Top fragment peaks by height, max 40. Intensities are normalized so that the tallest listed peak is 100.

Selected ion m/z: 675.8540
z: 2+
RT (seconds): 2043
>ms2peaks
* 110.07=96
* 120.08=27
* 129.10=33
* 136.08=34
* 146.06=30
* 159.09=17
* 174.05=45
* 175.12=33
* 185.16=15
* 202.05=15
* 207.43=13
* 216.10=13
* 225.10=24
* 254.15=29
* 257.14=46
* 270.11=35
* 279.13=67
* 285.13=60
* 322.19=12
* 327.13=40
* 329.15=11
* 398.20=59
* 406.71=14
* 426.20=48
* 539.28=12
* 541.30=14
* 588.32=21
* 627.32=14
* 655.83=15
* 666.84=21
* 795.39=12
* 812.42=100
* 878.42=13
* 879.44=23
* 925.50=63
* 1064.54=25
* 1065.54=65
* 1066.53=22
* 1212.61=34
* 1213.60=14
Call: PGDGVIHSWLNR - 0.99
Mass error: +7.0 ppm; Cleavages seen: 7 of 11; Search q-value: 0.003
Marked peaks: imm. H = 110.07, imm. W = 159.09, y1 = 175.12, int HS = 225.10, b3 = 270.11, b4 = 327.13, int GDGV = 329.15, y6-NH3++ = 398.20, y6++ = 406.71, b5 = 426.20, b6 = 539.28, y9++ = 541.30, y4 = 588.32, y11++ = 627.32, p-H2O++ = 666.84, y6-NH3 = 795.39, y6 = 812.42, y7 = 925.50

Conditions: enzyme=trypsin. Instrument: Q Exactive; fragmentation: HCD.